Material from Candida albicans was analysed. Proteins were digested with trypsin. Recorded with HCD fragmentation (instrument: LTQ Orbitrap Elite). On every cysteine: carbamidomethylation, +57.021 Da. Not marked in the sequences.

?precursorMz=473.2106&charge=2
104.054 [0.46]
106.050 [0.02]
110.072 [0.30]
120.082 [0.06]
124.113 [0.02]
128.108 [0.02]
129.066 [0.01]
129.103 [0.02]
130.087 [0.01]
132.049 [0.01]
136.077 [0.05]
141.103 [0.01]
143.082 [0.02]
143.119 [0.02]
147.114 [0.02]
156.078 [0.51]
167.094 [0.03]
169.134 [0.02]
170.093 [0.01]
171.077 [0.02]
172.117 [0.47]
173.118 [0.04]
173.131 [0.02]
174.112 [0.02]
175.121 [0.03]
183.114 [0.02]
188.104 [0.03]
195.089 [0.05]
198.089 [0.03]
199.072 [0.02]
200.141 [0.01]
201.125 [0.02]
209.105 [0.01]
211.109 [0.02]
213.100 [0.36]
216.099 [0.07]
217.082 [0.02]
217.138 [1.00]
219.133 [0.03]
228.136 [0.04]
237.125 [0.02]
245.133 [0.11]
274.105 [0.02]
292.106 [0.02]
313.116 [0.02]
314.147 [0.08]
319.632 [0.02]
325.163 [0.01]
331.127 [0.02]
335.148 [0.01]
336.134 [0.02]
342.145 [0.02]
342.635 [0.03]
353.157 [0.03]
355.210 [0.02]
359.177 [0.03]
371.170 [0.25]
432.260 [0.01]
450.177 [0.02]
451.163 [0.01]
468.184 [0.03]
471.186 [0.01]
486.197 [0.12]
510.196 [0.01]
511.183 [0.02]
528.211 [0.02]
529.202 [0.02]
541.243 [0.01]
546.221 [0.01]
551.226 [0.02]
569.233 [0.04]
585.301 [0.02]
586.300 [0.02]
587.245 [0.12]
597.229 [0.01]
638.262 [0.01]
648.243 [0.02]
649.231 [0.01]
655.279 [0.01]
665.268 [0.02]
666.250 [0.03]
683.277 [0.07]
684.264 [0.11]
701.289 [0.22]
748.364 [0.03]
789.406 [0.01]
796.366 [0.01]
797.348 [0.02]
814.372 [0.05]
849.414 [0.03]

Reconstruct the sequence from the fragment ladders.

In neutral form, the 2+ precursor at m/z 473.2106 has a mass of 944.407 Da.

y series, reading in from the C-terminus, initial value water plus a proton (19.018):
y1 156.078: +137.060 = H
y2 213.100: +57.022 = G
y3 314.147: +101.047 = T
y4 371.170: +57.023 = G
y5 486.197: +115.027 = D
y6 587.245: +101.048 = T
y7 701.289: +114.044 = N
y8 814.372: +113.083 = L/I
From the last y ion to the whole peptide (MH+): 131.04 = M

The b-ion series, read from the N-terminus, with a start of 1.007 (one proton):
b2 245.133: +244.126 = a gap that may be F + P, or L/I + M (this step gives no order)
b3 359.177: +114.044 = N

The match is MLNTDGTGH (calculated mass 944.402 Da). Note that the steps do not separate L from I.

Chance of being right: 99%
Annotated peaks: 104.054: Imm-M, 110.072: Imm-H, 156.078: y1, 188.104: internal-NT-CO, 195.089: y2-H2O, 198.089: internal-NT-H2O, 199.072: internal-TD-H2O, 200.141: internal-LN-CO, 213.100: y2, 216.099: internal-NT, 217.082: internal-TD, 217.138: a2, 228.136: internal-LN, 245.133: b2, 274.105: internal-TDG, 313.116: internal-NTD-H2O, 314.147: y3, 331.127: internal-NTD, 342.635: y7-NH3++, 353.157: y4-H2O, 359.177: b3, 371.170: y4, 468.184: y5-H2O, 486.197: y5, 569.233: y6-H2O, 587.245: y6, 683.277: y7-H2O, 684.264: y7-NH3, 701.289: y7, 796.366: y8-H2O, 797.348: y8-NH3, 814.372: y8